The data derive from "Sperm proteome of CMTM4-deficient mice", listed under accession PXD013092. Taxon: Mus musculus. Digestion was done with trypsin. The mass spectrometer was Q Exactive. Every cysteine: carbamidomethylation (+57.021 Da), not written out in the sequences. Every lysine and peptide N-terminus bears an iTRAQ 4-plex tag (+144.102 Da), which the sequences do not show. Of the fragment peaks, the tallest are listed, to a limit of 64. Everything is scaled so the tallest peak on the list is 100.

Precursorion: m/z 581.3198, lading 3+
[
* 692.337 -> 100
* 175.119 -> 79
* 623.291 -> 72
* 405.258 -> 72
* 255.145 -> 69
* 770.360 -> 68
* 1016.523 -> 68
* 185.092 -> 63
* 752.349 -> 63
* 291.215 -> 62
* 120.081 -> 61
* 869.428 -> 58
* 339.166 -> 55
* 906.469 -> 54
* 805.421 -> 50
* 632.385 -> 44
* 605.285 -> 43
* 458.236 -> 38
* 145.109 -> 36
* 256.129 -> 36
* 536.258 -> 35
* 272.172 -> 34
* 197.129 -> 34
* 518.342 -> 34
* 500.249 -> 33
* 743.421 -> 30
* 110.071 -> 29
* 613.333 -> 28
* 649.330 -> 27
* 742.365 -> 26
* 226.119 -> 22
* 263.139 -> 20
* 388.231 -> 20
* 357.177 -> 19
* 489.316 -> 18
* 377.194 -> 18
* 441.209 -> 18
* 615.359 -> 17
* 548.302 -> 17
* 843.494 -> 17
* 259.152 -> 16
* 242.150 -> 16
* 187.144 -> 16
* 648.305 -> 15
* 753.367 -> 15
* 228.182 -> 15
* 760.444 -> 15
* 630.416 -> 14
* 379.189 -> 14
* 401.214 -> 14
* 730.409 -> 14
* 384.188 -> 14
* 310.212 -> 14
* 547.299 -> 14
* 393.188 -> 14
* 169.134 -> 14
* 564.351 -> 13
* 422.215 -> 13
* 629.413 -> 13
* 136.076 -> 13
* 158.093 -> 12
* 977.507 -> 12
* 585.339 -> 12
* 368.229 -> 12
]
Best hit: NYNSFVLQNLNK (0.99)
Modified residues: only the fixed ones
Molecular formula: C73[13C]6H124N20[15N]2O22
Precursor mass error: -1.5 ppm
Cleavages seen: 11 of 11
Neutral mass: 1740.938 Da
Residues the ladder does not order: none
Annotation:
[
* 692.337 -> 100 unassigned
* 175.119 -> 79 unassigned
* 623.291 -> 72 b4
* 405.258 -> 72 y2
* 255.145 -> 69 unassigned
* 770.360 -> 68 b5
* 1016.523 -> 68 unassigned
* 185.092 -> 63 unassigned
* 752.349 -> 63 b5-H2O
* 291.215 -> 62 y1
* 120.081 -> 61 imm(F)
* 869.428 -> 58 b6
* 339.166 -> 55 unassigned
* 906.469 -> 54 unassigned
* 805.421 -> 50 unassigned
* 632.385 -> 44 y4
* 605.285 -> 43 b4-H2O
* 458.236 -> 38 unassigned
* 145.109 -> 36 tag ion
* 256.129 -> 36 unassigned
* 536.258 -> 35 b3
* 272.172 -> 34 unassigned
* 197.129 -> 34 unassigned
* 518.342 -> 34 y3
* 500.249 -> 33 unassigned
* 743.421 -> 30 y5-NH3
* 110.071 -> 29 unassigned
* 613.333 -> 28 unassigned
* 649.330 -> 27 unassigned
* 742.365 -> 26 a5
* 226.119 -> 22 unassigned
* 263.139 -> 20 unassigned
* 388.231 -> 20 y2-NH3
* 357.177 -> 19 unassigned
* 489.316 -> 18 unassigned
* 377.194 -> 18 unassigned
* 441.209 -> 18 unassigned
* 615.359 -> 17 y4-NH3
* 548.302 -> 17 unassigned
* 843.494 -> 17 unassigned
* 259.152 -> 16 b1
* 242.150 -> 16 unassigned
* 187.144 -> 16 unassigned
* 648.305 -> 15 unassigned
* 753.367 -> 15 unassigned
* 228.182 -> 15 unassigned
* 760.444 -> 15 y5
* 630.416 -> 14 unassigned
* 379.189 -> 14 unassigned
* 401.214 -> 14 unassigned
* 730.409 -> 14 unassigned
* 384.188 -> 14 unassigned
* 310.212 -> 14 unassigned
* 547.299 -> 14 unassigned
* 393.188 -> 14 unassigned
* 169.134 -> 14 unassigned
* 564.351 -> 13 unassigned
* 422.215 -> 13 b2
* 629.413 -> 13 unassigned
* 136.076 -> 13 imm(Y)
* 158.093 -> 12 unassigned
* 977.507 -> 12 unassigned
* 585.339 -> 12 unassigned
* 368.229 -> 12 unassigned
]